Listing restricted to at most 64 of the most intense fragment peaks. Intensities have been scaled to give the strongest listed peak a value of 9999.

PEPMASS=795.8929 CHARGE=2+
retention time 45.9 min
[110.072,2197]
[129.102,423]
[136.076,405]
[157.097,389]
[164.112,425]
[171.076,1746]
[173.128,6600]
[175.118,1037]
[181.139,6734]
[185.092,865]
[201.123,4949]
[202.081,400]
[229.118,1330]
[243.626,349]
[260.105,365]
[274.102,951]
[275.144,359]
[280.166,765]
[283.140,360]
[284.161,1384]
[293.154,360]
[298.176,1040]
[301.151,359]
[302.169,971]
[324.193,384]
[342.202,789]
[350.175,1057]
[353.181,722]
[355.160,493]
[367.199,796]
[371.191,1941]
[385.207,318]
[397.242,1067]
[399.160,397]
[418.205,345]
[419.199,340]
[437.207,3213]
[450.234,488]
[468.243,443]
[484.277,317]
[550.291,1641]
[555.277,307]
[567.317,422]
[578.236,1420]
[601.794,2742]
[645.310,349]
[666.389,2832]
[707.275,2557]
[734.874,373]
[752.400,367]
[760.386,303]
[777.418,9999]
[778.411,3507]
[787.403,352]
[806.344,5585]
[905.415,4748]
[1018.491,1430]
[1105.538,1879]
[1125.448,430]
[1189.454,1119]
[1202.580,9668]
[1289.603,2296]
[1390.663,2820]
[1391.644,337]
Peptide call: SITSPSLVVEC[Carbamidomethyl]GGER (confident, 99%)
Precursor error: -0.4 ppm
Explained intensity: 56%
Backbone bonds with an ion: 11 of 14
Source protein: Myoferlin (MYOF, Q9NZM1)
Location: 1323-1337
Observed mass: 1589.771 Da
Residues whose order the peaks leave open: S1-I2, G12-E14
Peak labels: 157.097 -> SP-CO internal | 173.128 -> a(2) | 175.118 -> y(1) | 185.092 -> SP internal | 201.123 -> b(2) | 229.118 -> VE internal | 280.166 -> PSL-H2O internal | 284.161 -> b(3)-H2O | 298.176 -> PSL internal | 302.169 -> b(3) | 371.191 -> b(4)-H2O | 385.207 -> SPSL internal | 397.242 -> PSLV internal | 418.205 -> y(4) | 468.243 -> b(5)-H2O | 555.277 -> b(6)-H2O | 578.236 -> y(5) | 601.794 -> y(11)²⁺ | 645.310 -> y(12)²⁺ | 707.275 -> y(6) | 806.344 -> y(7) | 905.415 -> y(8) | 1018.491 -> y(9) | 1105.538 -> y(10) | 1202.580 -> y(11) | 1289.603 -> y(12) | 1390.663 -> y(13)

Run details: The sample analysed here came from Homo sapiens. Sample details: run type: fraction series; material: primary fibroblasts, quiescent; genotype: mixed 1:1: Atg5 knockout and wild type with vector; method: SILAC 13C6 Arg/Lys heavy (wild type) vs light (Atg5-/-), high-pH fractionation, Q Exactive; silac mix: heavy wild type plus vector, light Atg5-/-; fraction: fraction 3. Fragmentation technique: HCD.